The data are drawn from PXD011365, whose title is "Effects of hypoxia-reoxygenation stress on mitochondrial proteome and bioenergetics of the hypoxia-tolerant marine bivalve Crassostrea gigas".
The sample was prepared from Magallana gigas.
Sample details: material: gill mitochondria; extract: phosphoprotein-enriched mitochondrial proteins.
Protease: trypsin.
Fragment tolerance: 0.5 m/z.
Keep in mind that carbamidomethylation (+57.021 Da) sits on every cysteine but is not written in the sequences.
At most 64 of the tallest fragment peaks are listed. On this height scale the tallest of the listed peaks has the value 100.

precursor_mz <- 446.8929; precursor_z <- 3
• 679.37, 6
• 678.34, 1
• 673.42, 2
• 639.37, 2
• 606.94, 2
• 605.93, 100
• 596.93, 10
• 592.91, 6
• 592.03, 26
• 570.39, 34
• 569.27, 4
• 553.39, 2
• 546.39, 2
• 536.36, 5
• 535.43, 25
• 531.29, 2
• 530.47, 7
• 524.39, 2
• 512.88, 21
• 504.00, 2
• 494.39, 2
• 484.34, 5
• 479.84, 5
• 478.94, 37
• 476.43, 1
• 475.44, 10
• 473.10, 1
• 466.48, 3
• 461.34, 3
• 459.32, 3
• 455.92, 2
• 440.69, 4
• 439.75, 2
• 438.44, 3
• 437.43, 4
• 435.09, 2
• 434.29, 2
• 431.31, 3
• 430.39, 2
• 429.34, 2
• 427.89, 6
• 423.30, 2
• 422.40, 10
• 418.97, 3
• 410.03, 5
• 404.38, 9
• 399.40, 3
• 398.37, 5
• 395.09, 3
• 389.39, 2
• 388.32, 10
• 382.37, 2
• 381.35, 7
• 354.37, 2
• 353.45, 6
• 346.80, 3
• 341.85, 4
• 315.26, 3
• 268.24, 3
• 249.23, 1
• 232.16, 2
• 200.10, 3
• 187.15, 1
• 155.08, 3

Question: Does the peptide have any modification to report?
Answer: No.

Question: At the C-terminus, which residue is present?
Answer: Lysine, written K.

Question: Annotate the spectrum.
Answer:
569.27 → y5
484.34 → y9^2
512.88 → y10^2 +G
570.39 → y11^2 +D
605.93 → y12^2 +A
404.38 → y12^3
200.10 → b3 +GAA
315.26 → b4 +D
475.44 → y9-H2O^2
596.93 → b13^2 or y12-H2O^2

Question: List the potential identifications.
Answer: GAADGGLDIPHSTK (confidence 0.99)

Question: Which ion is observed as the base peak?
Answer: The peak at m/z 605.93 belongs to y12^2, i.e. the last 12 residues (ADGGLDIPHSTK), charge 2+.

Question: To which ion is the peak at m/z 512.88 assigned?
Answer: That's y10^2 at m/z 512.88, in other words the last 10 residues (GGLDIPHSTK), charge 2+.

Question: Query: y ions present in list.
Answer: y5, y9, y10, y11 and y12.

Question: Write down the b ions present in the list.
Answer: b3 and b4.